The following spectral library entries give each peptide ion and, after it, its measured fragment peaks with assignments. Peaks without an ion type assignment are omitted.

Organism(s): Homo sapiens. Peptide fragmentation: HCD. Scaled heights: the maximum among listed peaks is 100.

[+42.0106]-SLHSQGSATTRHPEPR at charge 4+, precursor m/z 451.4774
110.071; 33 imm(H)
130.049; 6 b1
175.118; 12 y1
227.102; 5 internal-PE
249.637; 63 y4^2
251.148; 6 internal-LH
272.171; 100 y2
352.196; 6 a3
380.191; 14 b3
446.737; 11 y7^2
446.972; 15 parent-H2O^4
475.241; 5 y13^3
497.263; 51 y8^2
520.924; 13 y14^3
521.258; 21 y14^3+i
523.770; 6 y9-H2O^2
532.783; 38 y9^2
576.294; 28 y10^2
584.789; 11 b11^2
604.808; 33 y11^2
652.301; 19 b6
712.356; 6 y13^2
721.324; 5 b7-H2O
Estimated probability: 99%

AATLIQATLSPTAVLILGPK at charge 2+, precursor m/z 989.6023
155.082; 13 internal-GP
187.145; 15 internal-TL-CO
215.140; 18 internal-TL
226.119; 89 b3-H2O
242.150; 17 internal-IQ
244.130; 58 b3
268.166; 31 internal-LGP
301.187; 26 y3
313.187; 17 internal-IQA
329.218; 20 a4
339.203; 97 b4-H2O
357.214; 57 b4
369.214; 14 internal-PTAV
381.250; 18 internal-ILGP
414.274; 35 y4
442.303; 15 a5
452.288; 29 b5-H2O
470.301; 21 b5
482.300; 18 internal-PTAVL
580.349; 16 b6-H2O
595.384; 14 internal-PTAVLI
640.442; 21 y6
682.410; 17 y14-NH3^2
752.431; 17 b8-H2O
1008.647; 100 y10
1095.679; 100 y11
1208.765; 37 y12
1309.812; 35 y13
1380.852; 24 y14
1508.919; 14 y15
Estimated probability: 99%

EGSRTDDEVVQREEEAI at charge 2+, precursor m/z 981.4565
102.055; 9 a1
112.087; 6 imm(R-NH3)
132.102; 10 y1
203.139; 12 y2
241.083; 7 internal-EE-H2O
259.093; 9 internal-EE
430.205; 20 b4
628.271; 9 b6-H2O
646.280; 59 b6
729.344; 9 y6-NH3
743.297; 17 b7-H2O
746.370; 12 y6
761.308; 100 b7
874.429; 16 y7
890.352; 24 b8
916.938; 8 y16^2
961.423; 6 a9
971.408; 6 b9-H2O
972.458; 12 parent-H2O^2
973.501; 20 y8
989.419; 28 b9
1060.493; 9 a10
1072.566; 19 y9
1088.486; 24 b10
1201.609; 57 y10
1216.547; 11 b11
1316.636; 23 y11
Estimated probability: 99%

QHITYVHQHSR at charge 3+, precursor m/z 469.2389
110.072; 64 imm(H)
136.076; 16 imm(Y)
175.119; 14 y1
237.122; 14 internal-TY-CO
248.114; 35 b2-H2O
249.098; 100 b2-NH3
255.132; 11 y4-H2O^2
262.151; 15 y2
265.118; 13 internal-TY
266.125; 12 b2
332.667; 48 y5^2
362.181; 12 b3-NH3
382.202; 20 y6^2
399.210; 49 y3
426.555; 15 y10^3
463.236; 85 parent-H2O^3
509.257; 12 y4-H2O
510.243; 12 y4-NH3
514.257; 63 y8^2
527.268; 81 y4
570.799; 43 y9^2
607.298; 8 b10-H2O^2
625.307; 15 b5-H2O
626.295; 8 b5-NH3
647.307; 9 y5-NH3
664.327; 70 y5
724.377; 20 b6-H2O
763.394; 21 y6
926.459; 13 y7
1027.505; 7 y8
Estimated probability: 99%